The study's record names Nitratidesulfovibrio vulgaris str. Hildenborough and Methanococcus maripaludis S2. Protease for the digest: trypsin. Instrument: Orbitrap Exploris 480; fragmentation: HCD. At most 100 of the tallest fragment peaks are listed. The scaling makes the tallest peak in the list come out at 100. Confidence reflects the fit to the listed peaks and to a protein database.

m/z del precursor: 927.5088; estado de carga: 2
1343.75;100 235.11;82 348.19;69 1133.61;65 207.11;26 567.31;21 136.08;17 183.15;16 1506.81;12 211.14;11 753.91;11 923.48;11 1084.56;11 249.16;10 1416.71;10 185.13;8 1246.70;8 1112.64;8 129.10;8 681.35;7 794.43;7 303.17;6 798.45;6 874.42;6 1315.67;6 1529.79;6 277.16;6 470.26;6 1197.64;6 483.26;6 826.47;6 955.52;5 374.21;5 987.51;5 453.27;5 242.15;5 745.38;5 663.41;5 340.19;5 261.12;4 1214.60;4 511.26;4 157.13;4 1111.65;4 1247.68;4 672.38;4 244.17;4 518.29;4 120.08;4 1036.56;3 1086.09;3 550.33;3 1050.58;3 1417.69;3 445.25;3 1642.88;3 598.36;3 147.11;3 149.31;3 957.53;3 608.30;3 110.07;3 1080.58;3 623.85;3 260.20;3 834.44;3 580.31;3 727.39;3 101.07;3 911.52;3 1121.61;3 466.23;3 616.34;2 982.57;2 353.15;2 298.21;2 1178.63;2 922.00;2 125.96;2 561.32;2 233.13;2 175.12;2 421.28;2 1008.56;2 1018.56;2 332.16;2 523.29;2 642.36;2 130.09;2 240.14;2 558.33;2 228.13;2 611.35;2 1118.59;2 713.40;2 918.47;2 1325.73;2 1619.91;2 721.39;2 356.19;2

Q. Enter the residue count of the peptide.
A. Length: 15 residues.

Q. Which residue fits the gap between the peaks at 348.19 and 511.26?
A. For a gap of 163.07, the match is tyrosine (Y), with residue mass 163.06.

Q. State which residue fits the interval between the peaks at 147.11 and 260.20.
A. With a residue mass of 113.08, leucine or isoleucine (L/I) matches the gap of 113.09.

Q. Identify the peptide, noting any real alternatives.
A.
- AYLYPLPIELYEELK, 0.99

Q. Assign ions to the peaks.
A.
  1343.75 y(11)
  235.11 b(2)
  348.19 b(3)
  1133.61 y(9)
  207.11 a(2)
  567.31 y(9)²⁺
  136.08 imm(Y)
  183.15 int(PL-CO)
  1506.81 y(12)
  211.14 int(PL)
  753.91 y(12)²⁺
  923.48 y(7)
  249.16 int(YL-CO)
  1246.70 y(10)
  129.10 y(1)-H2O
  681.35 y(5)
  794.43 y(6)
  277.16 int(YL)
  483.26 a(4)
  374.21 int(LYP)
  453.27 int(LPIE)
  745.38 int(PIELYE)
  663.41 int(PLPIEL)
  340.19 int(PIE)
  261.12 int(YP)
  511.26 b(4)
  672.38 y(11)²⁺
  518.29 y(4)
  1036.56 y(8)
  550.33 int(PLPIE)
  147.11 y(1)
  623.85 y(10)²⁺
  260.20 y(2)
  616.34 int(PIELY)
  233.13 int(YP-CO)
  421.28 int(PLPI)
  1018.56 y(8)-H2O
  130.09 y(1)-NH3
  1325.73 y(11)-H2O
  1619.91 y(13)
  721.39 b(6)